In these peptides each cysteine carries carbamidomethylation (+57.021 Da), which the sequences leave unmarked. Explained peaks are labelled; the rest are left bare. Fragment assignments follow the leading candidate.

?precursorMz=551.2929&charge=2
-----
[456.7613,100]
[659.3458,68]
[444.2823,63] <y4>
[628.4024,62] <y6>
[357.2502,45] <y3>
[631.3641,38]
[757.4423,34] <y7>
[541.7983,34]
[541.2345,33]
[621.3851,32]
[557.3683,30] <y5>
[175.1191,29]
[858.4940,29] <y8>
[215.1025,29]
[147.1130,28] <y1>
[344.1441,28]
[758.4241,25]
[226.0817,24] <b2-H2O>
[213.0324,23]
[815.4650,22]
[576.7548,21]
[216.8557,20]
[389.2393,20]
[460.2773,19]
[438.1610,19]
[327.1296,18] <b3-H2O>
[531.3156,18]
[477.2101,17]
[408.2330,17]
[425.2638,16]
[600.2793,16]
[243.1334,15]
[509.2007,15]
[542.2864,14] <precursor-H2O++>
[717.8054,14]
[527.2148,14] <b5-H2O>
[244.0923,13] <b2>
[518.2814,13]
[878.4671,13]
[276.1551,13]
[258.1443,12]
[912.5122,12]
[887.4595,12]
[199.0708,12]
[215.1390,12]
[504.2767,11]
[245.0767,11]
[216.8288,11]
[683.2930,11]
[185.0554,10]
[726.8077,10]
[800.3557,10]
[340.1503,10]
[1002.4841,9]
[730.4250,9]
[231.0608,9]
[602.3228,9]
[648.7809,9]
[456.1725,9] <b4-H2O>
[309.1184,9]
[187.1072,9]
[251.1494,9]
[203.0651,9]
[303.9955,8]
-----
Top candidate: ENTEAISPLK
Match confidence: near certain
PTMs: none; Chemical formula: C47H80N12O18; Calculated monoisotopic mass: 1100.5714 Da; Precursor error: -0.1 ppm; Intensity explained: 29%; Backbone bonds with an ion: 7 of 9; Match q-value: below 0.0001; Stretches of unproven order: E1-N2, P8-L9
Probable co-eluting peptide: VDEVGGEALGR (2+), giving y1 = 175.12; b2 = 215.10; b3 = 344.14; y6 = 602.32; y7 = 659.35; y9 = 887.46; y10 = 1002.48

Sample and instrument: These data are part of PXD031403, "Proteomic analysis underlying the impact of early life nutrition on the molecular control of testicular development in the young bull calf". The sample under study is from Bos taurus. Recorded for this sample: material: testes parenchyma. The protease here was trypsin. Setup: Q Exactive, HCD.